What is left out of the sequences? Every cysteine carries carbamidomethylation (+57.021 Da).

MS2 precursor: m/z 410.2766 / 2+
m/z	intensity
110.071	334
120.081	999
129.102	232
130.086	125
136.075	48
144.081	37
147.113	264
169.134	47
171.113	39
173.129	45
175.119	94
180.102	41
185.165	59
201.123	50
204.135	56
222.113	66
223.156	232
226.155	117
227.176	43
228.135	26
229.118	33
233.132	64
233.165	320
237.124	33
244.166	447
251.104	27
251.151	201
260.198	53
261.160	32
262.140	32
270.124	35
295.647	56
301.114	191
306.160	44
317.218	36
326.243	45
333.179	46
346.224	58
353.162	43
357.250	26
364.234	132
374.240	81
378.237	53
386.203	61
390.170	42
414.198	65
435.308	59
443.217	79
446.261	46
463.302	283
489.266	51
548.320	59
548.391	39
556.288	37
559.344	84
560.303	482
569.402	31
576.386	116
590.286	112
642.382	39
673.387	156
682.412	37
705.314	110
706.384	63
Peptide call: HILVIPK, 0.50 or HLLVIPK, 0.50
These differ only by I and L, which have the same mass.
Assigned peaks (first sequence): 110.07 = H immonium | 129.10 = y(1)-H2O | 130.09 = y(1)-NH3 | 147.11 = y(1) | 223.16 = a(2) | 226.16 = y(2)-H2O | 244.17 = y(2) | 251.15 = b(2) | 326.24 = int(ILV) | 346.22 = b(3)-H2O | 357.25 = y(3) | 364.23 = b(3) | 435.31 = a(4) | 463.30 = b(4) | 548.39 = a(5) | 569.40 = y(5) | 576.39 = b(5)

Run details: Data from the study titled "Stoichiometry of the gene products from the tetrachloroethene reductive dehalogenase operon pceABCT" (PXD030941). The specimen is from Dehalobacter restrictus. Protein cleavage by trypsin. MS2 spectra: HCD, acquired on Orbitrap Exploris 480.